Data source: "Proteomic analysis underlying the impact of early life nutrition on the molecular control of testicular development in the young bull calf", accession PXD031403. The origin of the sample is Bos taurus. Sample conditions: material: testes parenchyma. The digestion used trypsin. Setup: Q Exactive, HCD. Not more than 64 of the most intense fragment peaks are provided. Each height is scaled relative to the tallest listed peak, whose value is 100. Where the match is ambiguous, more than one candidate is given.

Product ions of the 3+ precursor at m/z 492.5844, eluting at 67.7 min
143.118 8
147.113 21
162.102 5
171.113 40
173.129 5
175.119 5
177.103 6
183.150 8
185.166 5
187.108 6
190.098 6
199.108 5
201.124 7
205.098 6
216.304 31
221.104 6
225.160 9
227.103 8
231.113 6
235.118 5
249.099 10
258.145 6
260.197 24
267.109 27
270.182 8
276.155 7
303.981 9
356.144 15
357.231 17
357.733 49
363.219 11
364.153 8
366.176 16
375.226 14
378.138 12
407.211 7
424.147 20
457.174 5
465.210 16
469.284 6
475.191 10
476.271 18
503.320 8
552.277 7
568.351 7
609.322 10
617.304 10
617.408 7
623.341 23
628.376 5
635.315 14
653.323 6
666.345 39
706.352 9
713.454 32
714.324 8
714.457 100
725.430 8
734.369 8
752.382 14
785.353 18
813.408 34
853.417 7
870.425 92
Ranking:
- DLHVSTAEFTDLK | 0.99
Calculated mass: 1474.7304 Da
Precursor error: +0.7 ppm
Matched intensity: 19%
Bonds covered: 9 of 12
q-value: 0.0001
From protein: Centromere/kinetochore protein zw10 homolog (ZW10, A0AAF6DLP6)
Protein positions: 84-96
Observed mass: 1474.731 Da
Order not shown by the fragments: D1-H3, V4-S5
Matched peaks:
143.118 8 n/a
147.113 21 y1
162.102 5 n/a
171.113 40 n/a
173.129 5 n/a
175.119 5 n/a
177.103 6 n/a
183.150 8 n/a
185.166 5 n/a
187.108 6 n/a
190.098 6 n/a
199.108 5 n/a
201.124 7 a2
205.098 6 n/a
216.304 31 n/a
221.104 6 n/a
225.160 9 n/a
227.103 8 n/a
231.113 6 n/a
235.118 5 n/a
249.099 10 n/a
258.145 6 n/a
260.197 24 y2
267.109 27 n/a
270.182 8 n/a
276.155 7 n/a
303.981 9 n/a
356.144 15 n/a
357.231 17 n/a
357.733 49 n/a
363.219 11 n/a
364.153 8 n/a
366.176 16 b3
375.226 14 y3
378.138 12 n/a
407.211 7 n/a
424.147 20 n/a
457.174 5 n/a
465.210 16 n/a
469.284 6 n/a
475.191 10 n/a
476.271 18 y4
503.320 8 n/a
552.277 7 b5
568.351 7 n/a
609.322 10 n/a
617.304 10 n/a
617.408 7 n/a
623.341 23 y5
628.376 5 n/a
635.315 14 b6-18
653.323 6 b6
666.345 39 n/a
706.352 9 b7-18
713.454 32 n/a
714.324 8 n/a
714.457 100 n/a
725.430 8 n/a
734.369 8 y6-18
752.382 14 y6
785.353 18 n/a
813.408 34 n/a
853.417 7 b8
870.425 92 n/a